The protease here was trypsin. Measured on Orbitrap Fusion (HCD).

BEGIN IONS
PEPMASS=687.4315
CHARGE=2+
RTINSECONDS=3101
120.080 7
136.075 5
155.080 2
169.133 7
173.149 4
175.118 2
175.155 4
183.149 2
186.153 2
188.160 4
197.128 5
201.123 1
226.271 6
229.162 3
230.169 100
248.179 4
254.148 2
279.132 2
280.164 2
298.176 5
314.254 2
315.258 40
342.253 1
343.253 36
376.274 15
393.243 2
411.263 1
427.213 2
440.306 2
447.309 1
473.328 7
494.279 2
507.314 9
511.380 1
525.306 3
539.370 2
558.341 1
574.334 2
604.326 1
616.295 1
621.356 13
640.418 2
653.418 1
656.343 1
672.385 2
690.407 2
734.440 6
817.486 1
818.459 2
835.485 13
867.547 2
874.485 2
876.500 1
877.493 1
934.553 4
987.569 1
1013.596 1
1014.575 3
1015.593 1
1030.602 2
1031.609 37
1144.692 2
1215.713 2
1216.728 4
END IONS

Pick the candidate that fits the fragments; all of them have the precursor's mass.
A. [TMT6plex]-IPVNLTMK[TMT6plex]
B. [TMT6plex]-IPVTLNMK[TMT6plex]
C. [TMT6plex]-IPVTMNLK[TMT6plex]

It's B: [TMT6plex]-IPVTLNMK[TMT6plex]. Match counts for b and y ions: 10 for A, 12 for B and 9 for C.

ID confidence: firm
Interpreted peaks: 376.27 -> y1+, 507.31 -> y2+, 621.36 -> y3+, 734.44 -> y4+, 835.49 -> y5+, 934.55 -> y6+, 1031.61 -> y7+, 343.25 -> b1+, 440.31 -> b2+, 539.37 -> b3+, 640.42 -> b4+, 867.55 -> b6+, 604.33 -> y3-NH3+, 818.46 -> y5-NH3+, 1013.60 -> y7-H2O+, 1014.58 -> y7-NH3+, 315.26 -> a1+, 511.38 -> a3+, 169.13 -> PV-CO internal, 197.13 -> PV internal, 201.12 -> VT internal, 280.16 -> PVT-H2O internal, 298.18 -> PVT internal, 656.34 -> PVTLNM internal, 230.17 -> intact tag